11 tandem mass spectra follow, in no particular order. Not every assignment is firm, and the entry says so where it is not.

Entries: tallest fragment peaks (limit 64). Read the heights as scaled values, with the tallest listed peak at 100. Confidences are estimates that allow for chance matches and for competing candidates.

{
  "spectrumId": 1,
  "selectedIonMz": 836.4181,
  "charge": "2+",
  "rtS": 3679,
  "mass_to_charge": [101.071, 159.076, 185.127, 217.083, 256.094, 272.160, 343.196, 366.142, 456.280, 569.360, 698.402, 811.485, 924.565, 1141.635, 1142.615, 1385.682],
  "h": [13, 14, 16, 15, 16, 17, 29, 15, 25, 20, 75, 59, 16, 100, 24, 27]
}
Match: GAGTDEGC(cam)LIEILASR(+10) [very high, 99%]
Elemental formula: C62[13C]6H116N16[15N]4O26S
Error: +2.6 ppm
Bonds covered: 10 of 15
From protein: Annexin A4 (ANXA4, P09525)
Location: 101-116
Neutral mass: 1670.822 Da
Peak assignments: {"101.071": "a(2)", "159.076": "GT internal", "185.127": "y(1)", "217.083": "TD internal", "272.160": "y(2)", "343.196": "y(3)", "456.280": "y(4)", "569.360": "y(5)", "698.402": "y(6)", "811.485": "y(7)", "924.565": "y(8)", "1141.635": "y(10)", "1385.682": "y(12)"}

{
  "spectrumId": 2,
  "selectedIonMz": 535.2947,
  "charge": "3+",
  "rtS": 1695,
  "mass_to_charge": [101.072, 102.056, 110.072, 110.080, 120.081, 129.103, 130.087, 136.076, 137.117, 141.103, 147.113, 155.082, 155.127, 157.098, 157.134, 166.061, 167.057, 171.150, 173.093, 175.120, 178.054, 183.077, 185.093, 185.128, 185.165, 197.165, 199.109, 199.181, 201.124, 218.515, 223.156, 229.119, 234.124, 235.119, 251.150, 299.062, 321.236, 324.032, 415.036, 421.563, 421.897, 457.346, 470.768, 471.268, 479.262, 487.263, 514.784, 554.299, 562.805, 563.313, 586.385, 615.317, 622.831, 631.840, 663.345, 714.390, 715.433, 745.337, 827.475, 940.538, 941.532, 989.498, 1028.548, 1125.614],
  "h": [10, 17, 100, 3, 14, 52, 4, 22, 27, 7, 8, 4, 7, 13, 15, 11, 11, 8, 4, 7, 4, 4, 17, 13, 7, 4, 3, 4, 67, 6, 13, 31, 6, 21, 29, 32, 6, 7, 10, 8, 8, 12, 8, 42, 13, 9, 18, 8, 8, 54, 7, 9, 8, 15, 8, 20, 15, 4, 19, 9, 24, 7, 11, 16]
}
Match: DLLHPSPEEEK(+8)R(+10)K(+8) [very high, 99%]
Elemental formula: C50[13C]18H112N12[15N]8O23
Error: +2.9 ppm
Bonds covered: 10 of 12
From protein: Small ribosomal subunit protein eS27 (RPS27, P42677)
Location: 6-18
Neutral mass: 1602.862 Da
Peak assignments: {"102.056": "immonium E", "110.072": "immonium H", "137.117": "y(1)-H2O", "155.127": "y(1)", "157.098": "PS-CO internal", "185.093": "PS internal", "201.124": "a(2)", "223.156": "LH-CO internal", "229.119": "b(2)", "235.119": "HP internal", "251.150": "LH internal", "321.236": "y(2)", "421.563": "y(10)+++", "421.897": "y(10)+++ 13C", "457.346": "y(3)", "471.268": "y(7)++", "479.262": "b(4)", "514.784": "y(8)++", "563.313": "y(9)++", "586.385": "y(4)", "622.831": "y(10)-H2O++", "631.840": "y(10)++", "663.345": "b(6)", "715.433": "y(5)", "941.532": "y(7)", "1125.614": "y(9)"}

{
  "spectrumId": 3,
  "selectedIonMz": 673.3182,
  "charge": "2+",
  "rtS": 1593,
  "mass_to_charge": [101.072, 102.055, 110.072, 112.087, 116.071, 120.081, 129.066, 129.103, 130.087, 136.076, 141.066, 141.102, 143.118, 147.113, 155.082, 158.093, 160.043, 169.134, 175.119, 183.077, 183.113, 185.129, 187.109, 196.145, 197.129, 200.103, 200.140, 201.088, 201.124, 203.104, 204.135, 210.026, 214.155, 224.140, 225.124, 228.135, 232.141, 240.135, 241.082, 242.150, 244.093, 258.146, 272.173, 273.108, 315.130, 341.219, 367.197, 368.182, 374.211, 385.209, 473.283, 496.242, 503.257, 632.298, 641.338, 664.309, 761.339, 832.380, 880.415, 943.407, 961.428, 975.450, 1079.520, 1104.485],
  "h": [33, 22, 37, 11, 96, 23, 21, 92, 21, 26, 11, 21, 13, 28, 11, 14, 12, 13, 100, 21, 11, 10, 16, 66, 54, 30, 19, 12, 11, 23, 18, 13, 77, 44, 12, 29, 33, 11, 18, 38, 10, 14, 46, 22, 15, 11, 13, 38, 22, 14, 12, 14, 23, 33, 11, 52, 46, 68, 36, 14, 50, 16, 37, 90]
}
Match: QLE(me)EAEEEAQR [high, 90%]
Elemental formula: C54H88N16O24
Error: +4.5 ppm
Bonds covered: 8 of 10
From protein: Myosin-9 (MYH9, P35579)
Location: 1878-1888
Neutral mass: 1344.622 Da
Peak assignments: {"101.072": "a(1)", "102.055": "immonium E", "112.087": "immonium R-NH3", "158.093": "y(1)-NH3", "175.119": "y(1)", "183.077": "EA-H2O internal", "200.103": "AQ internal", "201.088": "EA internal", "214.155": "a(2)", "224.140": "b(2)-H2O", "225.124": "b(2)-NH3", "242.150": "b(2)", "273.108": "E(me)E internal", "367.197": "b(3)-H2O", "368.182": "b(3)-NH3", "374.211": "y(3)", "385.209": "b(3)", "496.242": "b(4)-H2O", "503.257": "y(4)", "632.298": "y(5)", "664.309": "parent-H2O++", "761.339": "y(6)", "832.380": "y(7)", "943.407": "y(8)-H2O", "961.428": "y(8)", "1104.485": "y(9)"}

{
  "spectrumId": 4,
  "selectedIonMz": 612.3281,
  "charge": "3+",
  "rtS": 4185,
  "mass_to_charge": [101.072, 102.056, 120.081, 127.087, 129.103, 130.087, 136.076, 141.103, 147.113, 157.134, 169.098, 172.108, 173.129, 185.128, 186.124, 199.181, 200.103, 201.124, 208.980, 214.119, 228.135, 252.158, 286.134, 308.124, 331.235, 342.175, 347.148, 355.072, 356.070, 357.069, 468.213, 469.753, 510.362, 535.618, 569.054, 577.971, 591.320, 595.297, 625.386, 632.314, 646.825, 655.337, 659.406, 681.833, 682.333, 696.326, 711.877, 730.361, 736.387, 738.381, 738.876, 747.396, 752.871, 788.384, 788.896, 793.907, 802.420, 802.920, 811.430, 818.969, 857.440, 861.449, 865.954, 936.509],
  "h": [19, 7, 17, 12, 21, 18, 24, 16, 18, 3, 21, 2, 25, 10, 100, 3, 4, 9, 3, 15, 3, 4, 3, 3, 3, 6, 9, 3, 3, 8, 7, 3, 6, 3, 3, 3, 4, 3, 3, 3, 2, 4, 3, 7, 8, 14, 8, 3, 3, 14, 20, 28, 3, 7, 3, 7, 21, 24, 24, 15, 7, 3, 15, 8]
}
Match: NVQALEIELQSQLALK, carrying a potassium ion in place of a proton (+37.956 Da) at an undetermined site [low, 40%]
Neutral mass: 1833.962 Da
Peak assignments: {"101.072": "immonium Q", "102.056": "immonium E", "129.103": "y(1)-H2O", "130.087": "y(1)-NH3", "147.113": "y(1)", "157.134": "AL-CO internal", "172.108": "QA-CO internal", "185.128": "AL internal", "186.124": "a(2)", "200.103": "QA internal", "214.119": "b(2)", "228.135": "VQ internal", "331.235": "y(3)", "342.175": "b(3)", "646.825": "y(11)-NH3++", "655.337": "y(11)++", "659.406": "y(6)", "711.877": "y(12)++", "738.876": "y(13)-NH3++", "747.396": "y(13)++", "788.384": "b(7)-H2O", "802.420": "y(14)-H2O++", "802.920": "y(14)-NH3++", "811.430": "y(14)++"}

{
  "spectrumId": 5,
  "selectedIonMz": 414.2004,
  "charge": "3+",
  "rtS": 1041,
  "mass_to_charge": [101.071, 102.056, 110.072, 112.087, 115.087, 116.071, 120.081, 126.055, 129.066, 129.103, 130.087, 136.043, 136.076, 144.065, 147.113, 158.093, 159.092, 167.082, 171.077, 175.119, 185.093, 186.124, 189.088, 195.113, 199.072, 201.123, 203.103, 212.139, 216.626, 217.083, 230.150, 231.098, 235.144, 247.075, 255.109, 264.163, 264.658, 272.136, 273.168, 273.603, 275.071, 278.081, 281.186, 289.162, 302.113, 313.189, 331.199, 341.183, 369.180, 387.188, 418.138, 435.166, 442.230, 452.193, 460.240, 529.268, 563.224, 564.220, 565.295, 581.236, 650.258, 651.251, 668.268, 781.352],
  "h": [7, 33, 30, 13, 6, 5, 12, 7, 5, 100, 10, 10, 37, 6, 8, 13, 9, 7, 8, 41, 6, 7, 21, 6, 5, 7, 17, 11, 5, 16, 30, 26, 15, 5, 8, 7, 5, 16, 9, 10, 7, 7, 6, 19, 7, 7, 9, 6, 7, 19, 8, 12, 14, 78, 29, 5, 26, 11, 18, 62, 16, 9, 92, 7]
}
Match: TKTEISEM(diox)NR [high, 90%]
Elemental formula: C48H85N15O21S
Error: +2.3 ppm
Bonds covered: 8 of 9
From protein: Keratin, type II cytoskeletal 8 (KRT8, P05787)
Location: 303-312
Neutral mass: 1239.579 Da
Peak assignments: {"102.056": "immonium E", "112.087": "immonium R-NH3", "158.093": "y(1)-NH3", "175.119": "y(1)", "189.088": "SE-CO internal", "199.072": "SE-H2O internal", "201.123": "IS internal", "203.103": "TE-CO internal", "212.139": "b(2)-H2O", "217.083": "SE internal", "230.150": "b(2)", "231.098": "TE internal", "272.136": "y(2)-NH3", "278.081": "M(diox)N internal", "289.162": "y(2)", "313.189": "b(3)-H2O", "331.199": "b(3)", "435.166": "y(3)-NH3", "442.230": "b(4)-H2O", "452.193": "y(3)", "460.240": "b(4)", "563.224": "y(4)-H2O", "581.236": "y(4)", "650.258": "y(5)-H2O", "668.268": "y(5)", "781.352": "y(6)"}

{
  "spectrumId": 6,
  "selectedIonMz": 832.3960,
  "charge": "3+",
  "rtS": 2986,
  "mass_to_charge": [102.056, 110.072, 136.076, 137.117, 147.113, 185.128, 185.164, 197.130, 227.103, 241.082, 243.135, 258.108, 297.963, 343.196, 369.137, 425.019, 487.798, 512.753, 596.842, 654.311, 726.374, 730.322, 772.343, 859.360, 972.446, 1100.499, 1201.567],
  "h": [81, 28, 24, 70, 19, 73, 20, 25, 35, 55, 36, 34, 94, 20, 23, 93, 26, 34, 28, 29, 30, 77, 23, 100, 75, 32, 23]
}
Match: K(+8)M(ox)QQNIQELEEQLEEEESAR(+10) [high, 90%]
Elemental formula: C88[13C]12H165N23[15N]6O42S
Error: +2.0 ppm
Bonds covered: 8 of 19
From protein: Myosin-9 (MYH9, P35579)
Location: 940-959
Neutral mass: 2494.166 Da
Peak assignments: {"102.056": "immonium E", "185.128": "y(1)", "343.196": "y(3)", "512.753": "b(8)++", "654.311": "b(5)", "730.322": "y(6)", "859.360": "y(7)", "972.446": "y(8)", "1100.499": "y(9)"}

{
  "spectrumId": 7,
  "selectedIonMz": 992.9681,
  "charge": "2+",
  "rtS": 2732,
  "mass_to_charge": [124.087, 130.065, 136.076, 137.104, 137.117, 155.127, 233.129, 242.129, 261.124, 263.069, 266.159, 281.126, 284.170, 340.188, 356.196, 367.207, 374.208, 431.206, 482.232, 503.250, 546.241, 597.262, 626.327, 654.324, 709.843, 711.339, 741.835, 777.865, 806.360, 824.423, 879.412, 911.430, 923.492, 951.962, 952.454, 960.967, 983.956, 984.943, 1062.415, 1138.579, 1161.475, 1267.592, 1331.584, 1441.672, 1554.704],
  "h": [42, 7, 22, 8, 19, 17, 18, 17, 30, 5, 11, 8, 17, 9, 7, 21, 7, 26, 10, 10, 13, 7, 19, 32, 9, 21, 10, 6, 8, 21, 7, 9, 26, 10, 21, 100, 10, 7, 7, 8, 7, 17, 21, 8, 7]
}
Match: YPIEHGIITNWDDM(ox)EK(+8) [very high, 99%]
Elemental formula: C82[13C]6H129N19[15N]2O29S
Error: +4.5 ppm
Bonds covered: 10 of 15
Neutral mass: 1983.922 Da
Peak assignments: {"136.076": "immonium Y", "137.117": "y(1)-H2O", "155.127": "y(1)", "233.129": "a(2)", "261.124": "b(2)", "263.069": "DM(ox) internal", "266.159": "y(2)-H2O", "284.170": "y(2)", "340.188": "PIE internal", "356.196": "b(3)-H2O", "367.207": "y(3)-CH4SO", "374.208": "b(3)", "431.206": "y(3)", "482.232": "y(4)-CH4SO", "503.250": "b(4)", "546.241": "y(4)", "597.262": "y(5)-CH4SO", "654.324": "b(11)-NH3++", "709.843": "y(12)-CH4SO++", "711.339": "b(12)-H2O++", "741.835": "y(12)++", "777.865": "b(13)++", "806.360": "y(13)++", "911.430": "y(15)++", "923.492": "b(8)", "960.967": "parent-CH4SO++", "983.956": "parent-H2O++", "1062.415": "y(8)", "1138.579": "b(10)", "1554.704": "b(13)"}

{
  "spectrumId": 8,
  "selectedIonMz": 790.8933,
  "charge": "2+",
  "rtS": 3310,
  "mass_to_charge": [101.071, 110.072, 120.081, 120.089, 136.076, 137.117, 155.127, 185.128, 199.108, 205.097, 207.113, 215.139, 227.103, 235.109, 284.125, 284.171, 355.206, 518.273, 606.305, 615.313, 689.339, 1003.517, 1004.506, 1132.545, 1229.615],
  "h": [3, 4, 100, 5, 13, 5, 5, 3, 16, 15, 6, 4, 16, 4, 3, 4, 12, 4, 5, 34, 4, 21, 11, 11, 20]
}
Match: FGFPEGSVELYAEK(+8) [very high, 99%]
Elemental formula: C68[13C]6H105N13[15N]2O23
Error: +4.5 ppm
Bonds covered: 8 of 13
From protein: Small ribosomal subunit protein uS3 (RPS3, P23396)
Location: 77-90
Neutral mass: 1579.772 Da
Peak assignments: {"120.081": "immonium F", "136.076": "immonium Y", "137.117": "y(1)-H2O", "155.127": "y(1)", "199.108": "PE-CO internal", "205.097": "b(2)", "207.113": "YA-CO internal", "227.103": "PE internal", "235.109": "YA internal", "284.125": "PEG internal", "284.171": "y(2)", "355.206": "y(3)", "518.273": "y(4)", "606.305": "y(11)-H2O++", "615.313": "y(11)++", "1003.517": "y(9)", "1132.545": "y(10)", "1229.615": "y(11)"}

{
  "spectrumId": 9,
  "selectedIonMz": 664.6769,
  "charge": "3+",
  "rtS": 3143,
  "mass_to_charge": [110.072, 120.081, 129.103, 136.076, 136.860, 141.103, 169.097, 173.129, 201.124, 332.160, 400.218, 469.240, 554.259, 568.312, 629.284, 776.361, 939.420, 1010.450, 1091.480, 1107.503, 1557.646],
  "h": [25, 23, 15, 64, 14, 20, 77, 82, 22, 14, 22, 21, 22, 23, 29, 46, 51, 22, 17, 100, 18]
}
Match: TVTNAVVTVPAYFNDSQR(+10) [high, 90%]
Elemental formula: C81[13C]6H136N20[15N]4O29
Error: +5.1 ppm
Bonds covered: 7 of 17
From protein: Heat shock cognate 71 kDa protein (HSPA8, P11142)
Location: 138-155
Neutral mass: 1991.009 Da
Peak assignments: {"120.081": "immonium F", "136.076": "immonium Y", "141.103": "PA-CO internal", "169.097": "PA internal", "173.129": "a(2)", "201.124": "b(2)", "332.160": "PAY internal", "400.218": "y(3)", "469.240": "b(5)-H2O", "554.259": "y(9)++", "568.312": "b(6)-H2O", "629.284": "y(5)", "776.361": "y(6)", "939.420": "y(7)", "1010.450": "y(8)", "1107.503": "y(9)"}

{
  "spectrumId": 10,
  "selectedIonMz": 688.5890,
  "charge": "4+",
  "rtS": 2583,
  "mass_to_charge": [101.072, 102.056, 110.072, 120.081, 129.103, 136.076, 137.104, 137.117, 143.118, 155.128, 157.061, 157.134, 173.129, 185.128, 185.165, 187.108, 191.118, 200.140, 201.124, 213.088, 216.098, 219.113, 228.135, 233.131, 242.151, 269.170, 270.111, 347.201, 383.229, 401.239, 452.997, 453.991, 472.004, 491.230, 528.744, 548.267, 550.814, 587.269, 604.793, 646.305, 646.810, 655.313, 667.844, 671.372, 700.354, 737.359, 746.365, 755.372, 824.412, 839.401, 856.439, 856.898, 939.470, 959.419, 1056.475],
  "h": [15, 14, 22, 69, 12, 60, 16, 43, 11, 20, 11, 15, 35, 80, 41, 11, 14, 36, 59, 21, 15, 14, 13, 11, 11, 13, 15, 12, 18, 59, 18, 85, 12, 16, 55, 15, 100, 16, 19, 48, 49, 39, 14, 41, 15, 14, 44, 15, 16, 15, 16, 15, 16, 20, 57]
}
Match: TNHIGHTGYLNTVTVSPDGSLC(cam)ASGGK(+8) [high, 90%]
Elemental formula: C109[13C]6H183N33[15N]2O41S
Error: +3.5 ppm
Bonds covered: 11 of 26
From protein: Small ribosomal subunit protein RACK1 (RACK1, P63244)
Location: 186-212
Neutral mass: 2750.327 Da
Peak assignments: {"110.072": "immonium H", "136.076": "immonium Y", "137.117": "y(1)-H2O", "155.128": "y(1)", "216.098": "b(2)", "269.170": "y(3)", "401.239": "TVTV internal", "491.230": "b(9)++", "528.744": "y(11)++", "587.269": "y(6)", "604.793": "b(11)++", "646.305": "b(12)-H2O++", "646.810": "b(12)-NH3++", "655.313": "b(12)++", "700.354": "y(7)", "746.365": "b(14)-H2O++", "755.372": "b(14)++", "959.419": "y(10)", "1056.475": "y(11)"}

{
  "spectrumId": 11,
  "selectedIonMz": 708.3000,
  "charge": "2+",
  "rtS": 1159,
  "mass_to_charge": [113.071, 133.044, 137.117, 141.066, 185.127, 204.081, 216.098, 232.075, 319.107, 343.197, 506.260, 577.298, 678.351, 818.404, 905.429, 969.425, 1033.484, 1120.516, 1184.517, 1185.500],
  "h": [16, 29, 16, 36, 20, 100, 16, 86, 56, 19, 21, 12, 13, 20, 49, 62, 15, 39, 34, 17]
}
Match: C(cam)ASQSGM(ox)TAYGTR(+10) [very high, 99%]
Elemental formula: C48[13C]6H88N14[15N]4O22S2
Error: +0.7 ppm
Bonds covered: 8 of 12
From protein: Calponin-2 (CNN2, Q99439)
Location: 175-187
Neutral mass: 1414.585 Da
Peak assignments: {"133.044": "a(1)", "185.127": "y(1)", "204.081": "a(2)", "216.098": "SQ internal", "232.075": "b(2)", "319.107": "b(3)", "343.197": "y(3)", "506.260": "y(4)", "577.298": "y(5)", "678.351": "y(6)", "818.404": "y(8)-CH4SO", "969.425": "y(9)", "1184.517": "y(11)"}

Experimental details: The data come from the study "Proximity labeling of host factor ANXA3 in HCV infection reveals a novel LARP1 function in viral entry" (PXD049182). Sample conditions: organism: Homo sapiens; hepatitis C virus; strain: Huh7.5; material: cell lysate streptavidin pull-down; extract: biotinylated proteins, streptavidin enrichment, in-gel trypsin digest. Cleaved with trypsin. MS instrument: Q Exactive | fragmentation: HCD.